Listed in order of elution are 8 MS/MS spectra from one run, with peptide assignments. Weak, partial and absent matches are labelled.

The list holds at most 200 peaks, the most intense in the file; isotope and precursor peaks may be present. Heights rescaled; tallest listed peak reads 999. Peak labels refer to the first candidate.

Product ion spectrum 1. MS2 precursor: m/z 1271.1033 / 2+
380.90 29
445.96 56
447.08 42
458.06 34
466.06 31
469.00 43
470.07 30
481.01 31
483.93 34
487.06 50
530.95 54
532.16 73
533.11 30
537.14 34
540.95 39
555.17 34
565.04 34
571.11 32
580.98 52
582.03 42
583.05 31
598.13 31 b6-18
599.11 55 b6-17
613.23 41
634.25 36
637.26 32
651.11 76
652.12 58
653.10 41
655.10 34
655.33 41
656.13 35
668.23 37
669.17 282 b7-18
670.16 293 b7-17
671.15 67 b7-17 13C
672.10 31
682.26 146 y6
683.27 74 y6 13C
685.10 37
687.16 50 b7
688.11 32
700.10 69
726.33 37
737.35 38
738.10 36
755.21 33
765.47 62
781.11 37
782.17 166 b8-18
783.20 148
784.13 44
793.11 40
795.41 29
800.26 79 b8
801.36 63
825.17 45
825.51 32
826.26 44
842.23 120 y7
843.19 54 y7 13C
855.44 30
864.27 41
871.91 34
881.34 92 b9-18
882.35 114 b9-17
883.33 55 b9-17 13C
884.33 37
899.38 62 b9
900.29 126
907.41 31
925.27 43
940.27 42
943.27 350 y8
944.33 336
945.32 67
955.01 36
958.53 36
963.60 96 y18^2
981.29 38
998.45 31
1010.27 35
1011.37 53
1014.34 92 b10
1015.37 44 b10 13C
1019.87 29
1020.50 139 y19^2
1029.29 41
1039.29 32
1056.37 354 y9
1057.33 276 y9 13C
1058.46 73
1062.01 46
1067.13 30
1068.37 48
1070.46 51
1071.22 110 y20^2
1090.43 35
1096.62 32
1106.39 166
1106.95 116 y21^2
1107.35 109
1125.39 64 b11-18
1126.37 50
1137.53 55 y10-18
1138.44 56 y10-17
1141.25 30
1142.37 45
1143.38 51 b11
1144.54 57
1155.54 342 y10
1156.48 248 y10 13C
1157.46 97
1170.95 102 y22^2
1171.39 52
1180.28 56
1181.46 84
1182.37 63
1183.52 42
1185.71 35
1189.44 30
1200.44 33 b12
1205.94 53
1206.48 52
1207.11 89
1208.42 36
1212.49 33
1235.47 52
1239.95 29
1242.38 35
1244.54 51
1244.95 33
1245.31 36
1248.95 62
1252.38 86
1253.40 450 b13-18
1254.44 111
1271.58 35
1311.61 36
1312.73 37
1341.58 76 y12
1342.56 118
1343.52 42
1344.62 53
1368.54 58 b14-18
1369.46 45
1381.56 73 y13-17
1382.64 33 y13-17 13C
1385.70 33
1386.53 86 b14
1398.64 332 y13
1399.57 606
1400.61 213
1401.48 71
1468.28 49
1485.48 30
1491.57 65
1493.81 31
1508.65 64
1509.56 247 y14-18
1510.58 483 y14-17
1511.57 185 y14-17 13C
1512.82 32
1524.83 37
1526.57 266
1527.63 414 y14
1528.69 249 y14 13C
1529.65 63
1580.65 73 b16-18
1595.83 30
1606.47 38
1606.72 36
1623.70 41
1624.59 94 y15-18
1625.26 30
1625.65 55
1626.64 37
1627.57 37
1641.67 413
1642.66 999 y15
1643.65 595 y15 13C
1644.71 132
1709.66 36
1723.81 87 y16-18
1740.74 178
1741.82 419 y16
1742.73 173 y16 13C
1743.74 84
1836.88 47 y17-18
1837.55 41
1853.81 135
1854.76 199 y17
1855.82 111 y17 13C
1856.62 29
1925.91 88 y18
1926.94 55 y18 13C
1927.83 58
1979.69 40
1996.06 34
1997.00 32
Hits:
  EAEATNALVDQ(deam)GADVITC(cam)HVDSPK, probable

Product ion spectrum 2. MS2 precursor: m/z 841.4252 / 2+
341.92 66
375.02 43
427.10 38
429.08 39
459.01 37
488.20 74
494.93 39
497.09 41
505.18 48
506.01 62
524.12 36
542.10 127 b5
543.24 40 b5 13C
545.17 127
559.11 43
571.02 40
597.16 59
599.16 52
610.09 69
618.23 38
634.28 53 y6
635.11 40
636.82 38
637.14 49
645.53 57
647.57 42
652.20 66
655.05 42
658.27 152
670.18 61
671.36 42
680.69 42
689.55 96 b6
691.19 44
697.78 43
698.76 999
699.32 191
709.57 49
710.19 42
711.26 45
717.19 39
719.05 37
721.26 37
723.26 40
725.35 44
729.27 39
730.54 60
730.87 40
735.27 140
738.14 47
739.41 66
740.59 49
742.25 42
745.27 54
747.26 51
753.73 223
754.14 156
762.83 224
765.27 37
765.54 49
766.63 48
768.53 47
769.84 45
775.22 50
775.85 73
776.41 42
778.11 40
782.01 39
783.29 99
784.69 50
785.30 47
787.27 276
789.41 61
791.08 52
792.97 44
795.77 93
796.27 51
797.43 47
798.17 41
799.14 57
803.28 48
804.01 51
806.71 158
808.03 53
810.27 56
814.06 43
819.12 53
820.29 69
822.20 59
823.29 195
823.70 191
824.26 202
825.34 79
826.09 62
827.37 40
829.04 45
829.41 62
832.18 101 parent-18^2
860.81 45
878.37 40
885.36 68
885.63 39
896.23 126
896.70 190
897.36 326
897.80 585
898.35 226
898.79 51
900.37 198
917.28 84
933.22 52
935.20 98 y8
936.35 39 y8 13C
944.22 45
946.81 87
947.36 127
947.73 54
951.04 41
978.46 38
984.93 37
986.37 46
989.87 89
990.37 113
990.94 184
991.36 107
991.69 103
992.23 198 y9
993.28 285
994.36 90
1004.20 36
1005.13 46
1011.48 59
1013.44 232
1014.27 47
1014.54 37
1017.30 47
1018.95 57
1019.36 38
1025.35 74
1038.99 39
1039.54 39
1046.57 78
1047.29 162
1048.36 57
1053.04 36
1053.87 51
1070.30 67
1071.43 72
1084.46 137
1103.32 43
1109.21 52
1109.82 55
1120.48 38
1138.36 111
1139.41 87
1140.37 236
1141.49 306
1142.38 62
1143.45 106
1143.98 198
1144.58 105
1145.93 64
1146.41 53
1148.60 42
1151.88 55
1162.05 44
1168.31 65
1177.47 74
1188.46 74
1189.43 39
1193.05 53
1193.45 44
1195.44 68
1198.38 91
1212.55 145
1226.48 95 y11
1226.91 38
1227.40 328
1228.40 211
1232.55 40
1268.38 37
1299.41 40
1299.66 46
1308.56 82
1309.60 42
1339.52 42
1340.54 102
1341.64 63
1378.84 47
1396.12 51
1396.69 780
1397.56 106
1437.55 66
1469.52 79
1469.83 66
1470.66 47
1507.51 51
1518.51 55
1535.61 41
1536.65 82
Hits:
  LVEISFGDWEGSTIK isolated at M+1, outside chance
  LVEISFGDWEGSTLK isolated at M+1, outside chance

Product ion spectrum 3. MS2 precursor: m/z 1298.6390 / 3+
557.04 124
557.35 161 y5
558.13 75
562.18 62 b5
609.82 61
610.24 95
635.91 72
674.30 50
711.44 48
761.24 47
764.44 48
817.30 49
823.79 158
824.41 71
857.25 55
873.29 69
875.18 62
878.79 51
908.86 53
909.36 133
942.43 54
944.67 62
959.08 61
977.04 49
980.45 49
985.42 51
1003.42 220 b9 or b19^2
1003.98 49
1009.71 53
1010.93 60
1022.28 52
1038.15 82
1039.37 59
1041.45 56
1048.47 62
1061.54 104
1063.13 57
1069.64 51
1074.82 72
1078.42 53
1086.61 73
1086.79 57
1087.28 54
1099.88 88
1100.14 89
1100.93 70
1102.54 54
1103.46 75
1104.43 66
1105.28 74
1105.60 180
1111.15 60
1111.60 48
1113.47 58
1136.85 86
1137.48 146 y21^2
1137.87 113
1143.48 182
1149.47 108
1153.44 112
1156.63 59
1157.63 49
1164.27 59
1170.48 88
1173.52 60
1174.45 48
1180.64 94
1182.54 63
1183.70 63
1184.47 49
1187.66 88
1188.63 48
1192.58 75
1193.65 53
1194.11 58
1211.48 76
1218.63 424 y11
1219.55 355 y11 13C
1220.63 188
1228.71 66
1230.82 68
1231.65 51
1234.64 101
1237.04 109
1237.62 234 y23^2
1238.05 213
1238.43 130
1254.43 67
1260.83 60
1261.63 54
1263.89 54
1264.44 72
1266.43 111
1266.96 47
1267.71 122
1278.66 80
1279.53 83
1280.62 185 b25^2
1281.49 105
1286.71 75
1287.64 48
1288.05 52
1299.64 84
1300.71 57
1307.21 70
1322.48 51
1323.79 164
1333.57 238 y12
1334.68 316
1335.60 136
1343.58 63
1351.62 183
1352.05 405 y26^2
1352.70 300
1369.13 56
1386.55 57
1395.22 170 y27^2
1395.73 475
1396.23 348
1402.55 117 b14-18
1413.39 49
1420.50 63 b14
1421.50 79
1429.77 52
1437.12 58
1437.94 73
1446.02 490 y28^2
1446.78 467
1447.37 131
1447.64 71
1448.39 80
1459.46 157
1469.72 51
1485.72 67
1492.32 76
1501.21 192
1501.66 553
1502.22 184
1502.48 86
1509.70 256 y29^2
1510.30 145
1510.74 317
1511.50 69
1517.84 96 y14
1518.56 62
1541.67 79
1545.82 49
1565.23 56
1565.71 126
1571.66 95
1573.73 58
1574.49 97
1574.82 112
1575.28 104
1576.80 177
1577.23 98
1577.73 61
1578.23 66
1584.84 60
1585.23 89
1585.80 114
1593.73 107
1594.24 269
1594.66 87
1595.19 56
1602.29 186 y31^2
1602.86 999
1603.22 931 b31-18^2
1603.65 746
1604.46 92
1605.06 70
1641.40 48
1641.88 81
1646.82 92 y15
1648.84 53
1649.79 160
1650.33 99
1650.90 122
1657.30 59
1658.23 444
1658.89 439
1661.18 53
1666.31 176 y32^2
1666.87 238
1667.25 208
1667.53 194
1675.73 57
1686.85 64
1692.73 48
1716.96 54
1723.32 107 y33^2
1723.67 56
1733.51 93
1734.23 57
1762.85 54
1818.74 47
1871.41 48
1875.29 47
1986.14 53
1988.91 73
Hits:
  AMDMIQGQQTSGATSIAQWAAVEALN(deam)GTQDFIPANKK isolated at M+1, uncertain
  AMDMIQGQQTSGATSIAQWAAVEALNGTQDFIPAN(deam)KK isolated at M+1, outside chance
  AMDMIQGQQTSGATSIAQWAAVEALNGTQ(deam)DFIPANKK isolated at M+1, outside chance

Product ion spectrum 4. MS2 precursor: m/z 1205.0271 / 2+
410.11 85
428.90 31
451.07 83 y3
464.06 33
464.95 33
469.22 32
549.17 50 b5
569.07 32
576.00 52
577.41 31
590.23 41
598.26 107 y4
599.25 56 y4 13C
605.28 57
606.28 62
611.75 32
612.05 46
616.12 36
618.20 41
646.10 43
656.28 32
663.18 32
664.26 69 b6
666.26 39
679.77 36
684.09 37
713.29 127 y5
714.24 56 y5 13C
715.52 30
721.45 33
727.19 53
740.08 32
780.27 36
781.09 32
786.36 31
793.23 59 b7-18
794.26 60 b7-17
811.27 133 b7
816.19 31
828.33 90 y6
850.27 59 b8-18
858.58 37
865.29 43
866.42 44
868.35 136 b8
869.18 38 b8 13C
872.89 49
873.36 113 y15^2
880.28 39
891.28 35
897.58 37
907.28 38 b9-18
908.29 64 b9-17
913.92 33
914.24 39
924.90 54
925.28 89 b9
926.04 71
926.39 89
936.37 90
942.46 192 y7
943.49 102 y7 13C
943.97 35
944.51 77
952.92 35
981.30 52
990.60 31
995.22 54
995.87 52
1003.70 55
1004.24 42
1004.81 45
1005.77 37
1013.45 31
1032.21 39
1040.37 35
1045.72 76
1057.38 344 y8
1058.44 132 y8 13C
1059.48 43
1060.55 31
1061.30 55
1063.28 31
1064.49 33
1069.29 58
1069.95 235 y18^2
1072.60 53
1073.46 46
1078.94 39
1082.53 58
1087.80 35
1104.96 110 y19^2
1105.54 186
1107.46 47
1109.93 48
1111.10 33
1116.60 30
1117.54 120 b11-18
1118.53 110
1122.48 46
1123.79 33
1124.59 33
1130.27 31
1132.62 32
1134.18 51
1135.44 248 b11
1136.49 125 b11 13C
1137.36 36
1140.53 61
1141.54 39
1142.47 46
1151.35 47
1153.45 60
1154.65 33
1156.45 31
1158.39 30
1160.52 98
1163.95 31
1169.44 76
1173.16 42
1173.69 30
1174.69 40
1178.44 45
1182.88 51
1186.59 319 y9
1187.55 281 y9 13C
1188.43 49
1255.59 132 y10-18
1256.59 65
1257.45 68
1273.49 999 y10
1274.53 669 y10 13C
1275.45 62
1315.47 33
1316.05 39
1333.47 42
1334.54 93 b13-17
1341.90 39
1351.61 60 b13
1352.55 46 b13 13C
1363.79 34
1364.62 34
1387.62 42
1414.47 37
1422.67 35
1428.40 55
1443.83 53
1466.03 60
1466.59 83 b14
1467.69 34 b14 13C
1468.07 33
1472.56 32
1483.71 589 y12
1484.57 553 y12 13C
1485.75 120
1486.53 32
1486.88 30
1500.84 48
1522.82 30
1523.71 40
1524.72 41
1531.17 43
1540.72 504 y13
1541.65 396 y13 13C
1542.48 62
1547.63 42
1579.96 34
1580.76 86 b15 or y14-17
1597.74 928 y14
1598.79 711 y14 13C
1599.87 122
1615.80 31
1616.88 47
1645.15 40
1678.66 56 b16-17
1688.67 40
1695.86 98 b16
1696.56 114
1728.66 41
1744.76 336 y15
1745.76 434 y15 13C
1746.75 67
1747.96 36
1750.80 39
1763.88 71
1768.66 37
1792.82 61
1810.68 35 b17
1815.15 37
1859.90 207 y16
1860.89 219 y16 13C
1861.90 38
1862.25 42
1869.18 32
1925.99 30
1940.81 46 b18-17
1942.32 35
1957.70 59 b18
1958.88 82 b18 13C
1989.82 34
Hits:
  AQAMFDFGGPISEDNDDFLYR isolated at M+1, secure

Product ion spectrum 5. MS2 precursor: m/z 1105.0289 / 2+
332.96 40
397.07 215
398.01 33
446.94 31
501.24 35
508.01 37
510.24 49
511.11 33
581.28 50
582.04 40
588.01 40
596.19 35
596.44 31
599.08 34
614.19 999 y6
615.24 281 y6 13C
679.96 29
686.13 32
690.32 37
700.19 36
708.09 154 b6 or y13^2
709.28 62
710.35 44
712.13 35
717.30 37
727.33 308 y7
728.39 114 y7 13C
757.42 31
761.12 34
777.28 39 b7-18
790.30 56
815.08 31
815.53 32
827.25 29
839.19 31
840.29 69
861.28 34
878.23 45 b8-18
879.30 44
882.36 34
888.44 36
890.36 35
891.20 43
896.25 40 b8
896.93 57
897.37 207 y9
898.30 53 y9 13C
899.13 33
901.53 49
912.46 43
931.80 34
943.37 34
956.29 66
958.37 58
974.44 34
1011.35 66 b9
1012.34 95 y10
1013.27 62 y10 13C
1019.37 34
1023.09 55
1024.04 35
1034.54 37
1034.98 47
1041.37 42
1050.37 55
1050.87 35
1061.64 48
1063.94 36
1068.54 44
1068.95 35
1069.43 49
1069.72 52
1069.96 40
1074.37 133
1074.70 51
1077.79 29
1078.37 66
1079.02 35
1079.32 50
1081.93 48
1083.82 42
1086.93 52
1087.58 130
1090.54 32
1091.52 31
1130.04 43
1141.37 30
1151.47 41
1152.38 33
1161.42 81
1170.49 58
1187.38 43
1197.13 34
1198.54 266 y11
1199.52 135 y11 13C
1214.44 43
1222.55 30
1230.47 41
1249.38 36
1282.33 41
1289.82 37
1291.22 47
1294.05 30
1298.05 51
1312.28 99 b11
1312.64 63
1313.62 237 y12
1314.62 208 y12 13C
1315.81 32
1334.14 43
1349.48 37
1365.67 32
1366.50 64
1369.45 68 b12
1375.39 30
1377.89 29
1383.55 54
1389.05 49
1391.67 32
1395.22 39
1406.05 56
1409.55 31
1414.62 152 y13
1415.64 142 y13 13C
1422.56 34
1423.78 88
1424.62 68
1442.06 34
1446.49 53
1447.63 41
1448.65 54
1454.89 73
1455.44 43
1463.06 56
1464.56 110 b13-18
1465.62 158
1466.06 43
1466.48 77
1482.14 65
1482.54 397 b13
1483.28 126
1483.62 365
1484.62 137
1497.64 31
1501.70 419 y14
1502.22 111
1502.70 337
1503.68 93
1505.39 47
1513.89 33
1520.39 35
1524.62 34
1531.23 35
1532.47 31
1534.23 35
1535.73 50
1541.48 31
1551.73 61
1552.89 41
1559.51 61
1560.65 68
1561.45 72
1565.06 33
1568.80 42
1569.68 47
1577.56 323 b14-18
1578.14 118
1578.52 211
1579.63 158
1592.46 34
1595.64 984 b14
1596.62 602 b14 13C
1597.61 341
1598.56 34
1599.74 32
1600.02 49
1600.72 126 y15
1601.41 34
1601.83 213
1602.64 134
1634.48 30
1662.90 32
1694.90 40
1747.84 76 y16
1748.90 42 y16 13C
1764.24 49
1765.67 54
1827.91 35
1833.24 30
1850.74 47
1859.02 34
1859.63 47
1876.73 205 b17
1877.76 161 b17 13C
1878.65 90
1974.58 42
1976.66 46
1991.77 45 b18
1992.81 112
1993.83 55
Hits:
  AEC(cam)TFVSTDWDGIIPALN(deam)AK, probable

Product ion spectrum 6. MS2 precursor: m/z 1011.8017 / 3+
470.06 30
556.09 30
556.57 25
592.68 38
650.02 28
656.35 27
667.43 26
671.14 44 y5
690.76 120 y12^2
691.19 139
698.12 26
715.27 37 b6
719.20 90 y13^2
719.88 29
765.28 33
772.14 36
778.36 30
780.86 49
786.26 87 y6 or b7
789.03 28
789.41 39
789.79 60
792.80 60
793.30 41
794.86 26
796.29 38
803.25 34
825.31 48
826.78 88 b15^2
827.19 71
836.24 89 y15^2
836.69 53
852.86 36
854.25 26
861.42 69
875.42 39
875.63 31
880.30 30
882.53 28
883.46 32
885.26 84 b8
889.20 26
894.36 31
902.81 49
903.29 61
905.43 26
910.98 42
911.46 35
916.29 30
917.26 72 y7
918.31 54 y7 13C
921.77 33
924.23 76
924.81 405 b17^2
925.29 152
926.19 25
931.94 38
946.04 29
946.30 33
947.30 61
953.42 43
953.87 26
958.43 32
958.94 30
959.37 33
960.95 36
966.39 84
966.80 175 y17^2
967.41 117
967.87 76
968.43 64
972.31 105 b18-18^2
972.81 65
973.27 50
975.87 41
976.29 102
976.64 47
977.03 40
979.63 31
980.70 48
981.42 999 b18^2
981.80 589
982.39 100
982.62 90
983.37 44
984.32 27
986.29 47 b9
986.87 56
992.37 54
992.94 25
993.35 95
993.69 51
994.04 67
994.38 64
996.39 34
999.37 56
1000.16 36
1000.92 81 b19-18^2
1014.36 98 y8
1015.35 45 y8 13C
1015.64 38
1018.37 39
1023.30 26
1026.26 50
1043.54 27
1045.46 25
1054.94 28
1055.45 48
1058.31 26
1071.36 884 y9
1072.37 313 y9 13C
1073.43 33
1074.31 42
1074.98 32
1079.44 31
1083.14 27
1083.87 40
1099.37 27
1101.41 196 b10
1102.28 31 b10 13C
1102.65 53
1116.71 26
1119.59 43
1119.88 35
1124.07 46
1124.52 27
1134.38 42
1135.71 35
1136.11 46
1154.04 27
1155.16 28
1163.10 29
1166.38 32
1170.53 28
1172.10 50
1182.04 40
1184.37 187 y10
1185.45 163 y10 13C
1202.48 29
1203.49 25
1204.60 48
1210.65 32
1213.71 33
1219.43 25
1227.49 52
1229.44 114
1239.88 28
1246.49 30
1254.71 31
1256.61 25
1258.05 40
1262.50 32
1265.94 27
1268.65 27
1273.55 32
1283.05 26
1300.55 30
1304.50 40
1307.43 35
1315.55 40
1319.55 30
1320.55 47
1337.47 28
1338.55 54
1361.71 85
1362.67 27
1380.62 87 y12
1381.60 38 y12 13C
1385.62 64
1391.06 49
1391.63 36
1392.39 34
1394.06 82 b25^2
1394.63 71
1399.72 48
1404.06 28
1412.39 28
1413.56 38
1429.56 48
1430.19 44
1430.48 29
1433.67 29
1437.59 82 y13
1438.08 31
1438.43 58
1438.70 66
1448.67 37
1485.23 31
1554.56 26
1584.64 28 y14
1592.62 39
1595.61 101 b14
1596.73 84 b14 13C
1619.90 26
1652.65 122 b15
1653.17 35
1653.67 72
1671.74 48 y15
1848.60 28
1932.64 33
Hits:
  RGDAEWAVTDPYSFGPVLGPMDDYFAR isolated at M+1, secure

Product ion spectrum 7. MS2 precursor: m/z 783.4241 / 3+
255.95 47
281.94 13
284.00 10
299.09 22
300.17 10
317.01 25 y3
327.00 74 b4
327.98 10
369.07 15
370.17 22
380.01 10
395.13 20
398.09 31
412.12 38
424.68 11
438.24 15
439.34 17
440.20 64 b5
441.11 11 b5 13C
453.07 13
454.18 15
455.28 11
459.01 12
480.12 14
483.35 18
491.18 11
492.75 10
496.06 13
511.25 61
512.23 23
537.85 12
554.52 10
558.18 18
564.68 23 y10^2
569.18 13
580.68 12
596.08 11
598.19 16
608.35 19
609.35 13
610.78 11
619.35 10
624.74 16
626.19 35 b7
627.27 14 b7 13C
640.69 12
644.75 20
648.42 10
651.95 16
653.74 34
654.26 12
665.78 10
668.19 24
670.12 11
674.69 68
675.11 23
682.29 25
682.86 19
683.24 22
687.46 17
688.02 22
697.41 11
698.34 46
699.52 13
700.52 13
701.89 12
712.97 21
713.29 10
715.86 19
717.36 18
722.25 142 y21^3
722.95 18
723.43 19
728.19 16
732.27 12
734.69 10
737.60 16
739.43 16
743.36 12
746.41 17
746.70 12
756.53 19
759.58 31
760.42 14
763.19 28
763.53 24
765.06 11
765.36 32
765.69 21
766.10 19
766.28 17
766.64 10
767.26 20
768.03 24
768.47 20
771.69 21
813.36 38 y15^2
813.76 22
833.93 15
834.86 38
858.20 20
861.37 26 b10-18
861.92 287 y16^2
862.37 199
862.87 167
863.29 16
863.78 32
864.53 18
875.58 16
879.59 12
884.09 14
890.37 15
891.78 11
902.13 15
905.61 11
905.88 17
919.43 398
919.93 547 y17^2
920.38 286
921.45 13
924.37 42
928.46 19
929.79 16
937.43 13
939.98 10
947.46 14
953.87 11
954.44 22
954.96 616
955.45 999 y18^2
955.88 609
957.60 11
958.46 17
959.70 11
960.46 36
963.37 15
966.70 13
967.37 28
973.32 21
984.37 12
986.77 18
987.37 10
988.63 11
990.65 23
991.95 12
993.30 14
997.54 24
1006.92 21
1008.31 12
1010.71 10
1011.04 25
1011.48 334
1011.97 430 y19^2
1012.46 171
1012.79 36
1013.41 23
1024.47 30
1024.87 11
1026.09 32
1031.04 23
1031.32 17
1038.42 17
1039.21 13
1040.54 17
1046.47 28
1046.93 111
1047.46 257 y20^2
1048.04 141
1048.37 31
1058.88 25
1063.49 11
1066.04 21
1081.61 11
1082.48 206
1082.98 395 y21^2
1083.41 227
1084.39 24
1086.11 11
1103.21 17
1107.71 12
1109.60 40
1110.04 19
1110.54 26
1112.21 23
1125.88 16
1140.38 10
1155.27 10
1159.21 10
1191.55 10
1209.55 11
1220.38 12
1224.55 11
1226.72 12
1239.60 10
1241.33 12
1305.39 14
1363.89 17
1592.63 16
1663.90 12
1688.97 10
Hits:
  AIAALADPVGEVIAAWDRPN(deam)GLK, probable

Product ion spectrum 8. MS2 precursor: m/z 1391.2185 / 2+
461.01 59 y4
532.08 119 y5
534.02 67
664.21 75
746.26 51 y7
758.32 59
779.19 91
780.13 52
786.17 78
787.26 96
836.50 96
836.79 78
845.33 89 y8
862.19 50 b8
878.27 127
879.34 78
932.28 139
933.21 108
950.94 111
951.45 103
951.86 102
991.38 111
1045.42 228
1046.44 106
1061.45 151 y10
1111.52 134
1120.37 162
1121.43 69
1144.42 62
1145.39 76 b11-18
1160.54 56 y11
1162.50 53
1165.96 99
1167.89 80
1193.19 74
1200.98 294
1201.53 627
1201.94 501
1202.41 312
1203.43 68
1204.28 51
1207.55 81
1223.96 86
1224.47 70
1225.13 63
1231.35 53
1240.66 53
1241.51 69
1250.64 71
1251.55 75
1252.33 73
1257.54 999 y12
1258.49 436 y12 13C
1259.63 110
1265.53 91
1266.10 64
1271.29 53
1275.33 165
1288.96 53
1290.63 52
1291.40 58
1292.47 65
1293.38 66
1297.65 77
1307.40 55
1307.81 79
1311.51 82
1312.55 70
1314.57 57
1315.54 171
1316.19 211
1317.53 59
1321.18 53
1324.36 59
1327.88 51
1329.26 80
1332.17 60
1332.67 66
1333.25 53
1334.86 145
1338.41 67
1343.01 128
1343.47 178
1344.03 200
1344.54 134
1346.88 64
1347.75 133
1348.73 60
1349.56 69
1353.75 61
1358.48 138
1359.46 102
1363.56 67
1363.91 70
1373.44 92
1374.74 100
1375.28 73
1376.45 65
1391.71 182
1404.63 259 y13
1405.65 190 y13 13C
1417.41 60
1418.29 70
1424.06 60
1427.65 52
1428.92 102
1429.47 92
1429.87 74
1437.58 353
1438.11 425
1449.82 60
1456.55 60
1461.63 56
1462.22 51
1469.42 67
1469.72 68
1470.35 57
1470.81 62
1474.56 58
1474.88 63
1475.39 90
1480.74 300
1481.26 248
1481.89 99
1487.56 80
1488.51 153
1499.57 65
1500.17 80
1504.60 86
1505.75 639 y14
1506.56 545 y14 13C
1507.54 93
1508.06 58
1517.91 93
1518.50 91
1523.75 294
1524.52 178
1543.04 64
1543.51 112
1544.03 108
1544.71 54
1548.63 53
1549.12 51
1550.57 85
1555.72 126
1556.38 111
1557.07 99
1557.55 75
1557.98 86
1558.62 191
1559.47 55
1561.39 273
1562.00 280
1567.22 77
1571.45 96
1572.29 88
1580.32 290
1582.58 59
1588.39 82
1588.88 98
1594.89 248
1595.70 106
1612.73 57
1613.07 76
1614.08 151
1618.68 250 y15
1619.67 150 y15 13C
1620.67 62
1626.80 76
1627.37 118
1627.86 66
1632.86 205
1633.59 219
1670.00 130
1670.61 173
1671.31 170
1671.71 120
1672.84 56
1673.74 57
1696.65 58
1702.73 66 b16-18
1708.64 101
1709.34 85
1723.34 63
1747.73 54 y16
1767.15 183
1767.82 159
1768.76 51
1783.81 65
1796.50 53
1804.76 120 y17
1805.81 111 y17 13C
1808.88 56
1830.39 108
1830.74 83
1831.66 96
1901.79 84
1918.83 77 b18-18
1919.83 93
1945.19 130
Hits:
  GATGFWIEN(deam)GELTFPVSEVTIASNLK, uncertain
  GATGFWIENGELTFPVSEVTIASNLK isolated at M+1, outside chance

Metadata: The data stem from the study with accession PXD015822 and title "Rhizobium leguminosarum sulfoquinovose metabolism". Source organism: Rhizobium cf. leguminosarum. Whole-cell lysates in SDS buffer, acetone precipitation, urea/thiourea resuspension, TCEP reduction, chloroacetamide alkylation, overnight trypsin digestion, C18 StageTip cleanup; label-free DDA on LTQ Orbitrap Elite. The sample: material: whole cell lysate; treatment: sulfoquinovose. Digestion enzyme: trypsin. Fragmentation by CID; spectra measured on LTQ Orbitrap Elite. The fragment scans are low resolution (about ±0.5 m/z).